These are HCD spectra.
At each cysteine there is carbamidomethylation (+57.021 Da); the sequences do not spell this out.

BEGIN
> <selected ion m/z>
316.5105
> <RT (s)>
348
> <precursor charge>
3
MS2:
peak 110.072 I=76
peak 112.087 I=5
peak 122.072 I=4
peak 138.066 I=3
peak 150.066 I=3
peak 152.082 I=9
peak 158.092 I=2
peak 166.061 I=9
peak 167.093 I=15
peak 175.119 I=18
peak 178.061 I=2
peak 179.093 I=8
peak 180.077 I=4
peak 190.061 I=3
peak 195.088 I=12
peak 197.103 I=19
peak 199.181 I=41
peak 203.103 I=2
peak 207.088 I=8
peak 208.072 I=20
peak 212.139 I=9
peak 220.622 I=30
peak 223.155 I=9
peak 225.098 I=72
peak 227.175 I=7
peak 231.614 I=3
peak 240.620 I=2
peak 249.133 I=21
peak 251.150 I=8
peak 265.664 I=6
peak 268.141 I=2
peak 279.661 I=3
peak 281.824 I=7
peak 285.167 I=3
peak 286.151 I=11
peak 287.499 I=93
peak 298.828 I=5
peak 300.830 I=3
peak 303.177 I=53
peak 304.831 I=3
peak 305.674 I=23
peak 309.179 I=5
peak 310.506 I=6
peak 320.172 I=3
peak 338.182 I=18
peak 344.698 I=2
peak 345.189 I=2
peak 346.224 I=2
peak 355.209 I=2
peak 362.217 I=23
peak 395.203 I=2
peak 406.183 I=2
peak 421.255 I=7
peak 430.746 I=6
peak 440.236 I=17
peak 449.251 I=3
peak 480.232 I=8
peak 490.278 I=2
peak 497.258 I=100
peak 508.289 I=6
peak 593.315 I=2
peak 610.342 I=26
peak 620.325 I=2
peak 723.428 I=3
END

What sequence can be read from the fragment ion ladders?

Precursor m/z 316.5105 at 3+ works out to 946.510 Da neutral mass.

y ladder, read from the C-terminal end, beginning with water plus a proton (19.018):
y1 175.119: +156.101 = R
y2 303.177: +128.058 = Q
y3 440.236: +137.059 = H
y4 497.258: +57.022 = G
y5 610.342: +113.084 = L/I
y6 723.428: +113.086 = L/I
Whole peptide (MH+) minus the last y ion: 224.09 = possibly H + S

From the N-terminus, the b series, with one proton (1.007) as its origin:
b2 225.098: +224.091 = possibly H + S
b3 338.182: +113.084 = L/I
b5 508.289: +170.107 = possibly A + V, or G + L/I
Step from the last b ion to MH+ less water: 421.22 = residues not identified by this step

Result: [224.091]LLGHQR, incomplete where a mass is shown. Any L could be I.

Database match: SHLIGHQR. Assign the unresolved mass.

- SH: calculated 224.091, observed 224.091
Total: 946.510 Da calculated, 946.510 Da from the precursor.

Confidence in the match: very high
Assignments: {"110.072": "Imm-H", "112.087": "Imm-R-NH3", "158.092": "y1-NH3", "167.093": "int(GH-CO)", "175.119": "y1", "195.088": "int(GH)", "197.103": "a2", "199.181": "int(LI-CO)", "207.088": "b2-H2O", "220.622": "y3++", "223.155": "int(HL-CO)", "225.098": "b2", "227.175": "int(LI)", "240.620": "y4-NH3++", "249.133": "y4++", "251.150": "int(HL)", "285.167": "y2-H2O", "286.151": "y2-NH3", "287.499": "y7+++", "303.177": "y2", "305.674": "y5++", "310.506": "prec-H2O+++", "320.172": "b3-H2O", "338.182": "b3", "362.217": "y6++", "421.255": "int(HLIG)", "430.746": "y7++", "440.236": "y3", "480.232": "y4-NH3", "490.278": "b5-H2O", "497.258": "y4", "508.289": "b5", "593.315": "y5-NH3", "610.342": "y5", "723.428": "y6"}